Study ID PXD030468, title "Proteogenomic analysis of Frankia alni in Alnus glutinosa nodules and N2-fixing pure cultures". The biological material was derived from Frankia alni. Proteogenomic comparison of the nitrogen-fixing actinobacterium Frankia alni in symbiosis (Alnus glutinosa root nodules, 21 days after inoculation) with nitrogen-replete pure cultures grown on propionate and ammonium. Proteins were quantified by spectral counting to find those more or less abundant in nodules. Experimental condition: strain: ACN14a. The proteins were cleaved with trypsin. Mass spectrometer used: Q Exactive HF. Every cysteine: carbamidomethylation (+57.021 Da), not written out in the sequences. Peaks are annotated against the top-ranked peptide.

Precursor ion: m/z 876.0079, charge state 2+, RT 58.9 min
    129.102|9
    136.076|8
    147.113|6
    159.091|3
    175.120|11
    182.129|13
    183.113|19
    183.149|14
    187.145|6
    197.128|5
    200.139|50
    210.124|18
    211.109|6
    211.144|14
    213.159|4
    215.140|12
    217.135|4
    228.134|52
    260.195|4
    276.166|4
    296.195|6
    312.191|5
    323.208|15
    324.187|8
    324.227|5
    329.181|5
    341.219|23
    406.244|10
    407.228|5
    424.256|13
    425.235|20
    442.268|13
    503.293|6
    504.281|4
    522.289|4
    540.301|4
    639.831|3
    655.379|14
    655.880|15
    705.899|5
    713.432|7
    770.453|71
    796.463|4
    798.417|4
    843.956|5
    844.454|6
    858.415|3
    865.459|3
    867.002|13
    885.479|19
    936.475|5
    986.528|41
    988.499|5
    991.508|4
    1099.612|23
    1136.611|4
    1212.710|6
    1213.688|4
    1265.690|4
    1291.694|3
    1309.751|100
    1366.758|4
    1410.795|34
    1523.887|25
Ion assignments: 175.120: y(1), 183.149: PL-CO internal, 187.145: IT-CO internal, 197.128: IT-H2O internal, 200.139: a(2), 210.124: b(2)-H2O, 211.109: b(2)-NH3, 211.144: PL internal, 213.159: VI internal, 215.140: IT internal, 228.134: b(2), 276.166: y(2), 312.191: ITP internal, 323.208: b(3)-H2O, 324.227: PLL internal, 329.181: GGIT internal, 341.219: b(3), 424.256: b(4)-H2O, 442.268: b(4), 503.293: y(5), 522.289: b(5)-NH3, 540.301: PLLTD internal, 655.379: y(13)(2+), 655.880: y(13)(2+) M+1, 705.899: y(14)(2+), 713.432: y(7), 770.453: y(8), 867.002: p-H2O(2+), 885.479: y(9), 986.528: y(10), 1099.612: y(11), 1309.751: y(13), 1410.795: y(14), 1523.887: y(15)
Top hit: QVITPLLTDGPLGGITR
Chance of being right: 0.99
Mass error: +1.3 ppm; Explained intensity: 78%; Protein match: Branched-chain-amino-acid aminotransferase (ilvE, Q0RDJ5); Protein positions: 196-212